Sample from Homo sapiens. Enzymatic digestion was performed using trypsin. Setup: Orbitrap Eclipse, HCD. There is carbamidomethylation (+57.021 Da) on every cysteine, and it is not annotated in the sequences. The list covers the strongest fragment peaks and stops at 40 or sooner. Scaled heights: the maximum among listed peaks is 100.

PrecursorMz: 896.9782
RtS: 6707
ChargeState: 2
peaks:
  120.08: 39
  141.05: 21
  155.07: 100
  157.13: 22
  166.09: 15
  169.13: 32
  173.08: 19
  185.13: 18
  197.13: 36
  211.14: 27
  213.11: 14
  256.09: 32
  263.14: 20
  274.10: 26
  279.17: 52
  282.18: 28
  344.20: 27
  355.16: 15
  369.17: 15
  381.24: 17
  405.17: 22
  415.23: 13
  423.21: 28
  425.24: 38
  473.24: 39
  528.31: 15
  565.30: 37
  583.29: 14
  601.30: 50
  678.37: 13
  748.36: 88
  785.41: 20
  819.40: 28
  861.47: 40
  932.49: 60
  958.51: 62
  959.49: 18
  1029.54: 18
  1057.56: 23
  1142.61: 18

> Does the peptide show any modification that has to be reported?
Modifications to report: none.

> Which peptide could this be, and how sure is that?
ALPVFEQFPLVDGTLF - almost certain, 99%

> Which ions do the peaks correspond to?
166.09: y1 +F, 279.17: y2 +L, 861.47: y8, 185.13: b2 +AL, 282.18: b3 +P, 381.24: b4 +V, 528.31: b5 +F, 785.41: b7 +EQ, 932.49: b8 +F, 1029.54: b9 +P, 1142.61: b10 +L, 157.13: a2, 256.09: internal DGT-H2O, 274.10: internal DGT, 344.20: internal PVF, 405.17: internal FEQ, 425.24: internal PLVD, 473.24: internal PVFE, 601.30: internal PVFEQ, 748.36: internal PVFEQF, 120.08: Imm-F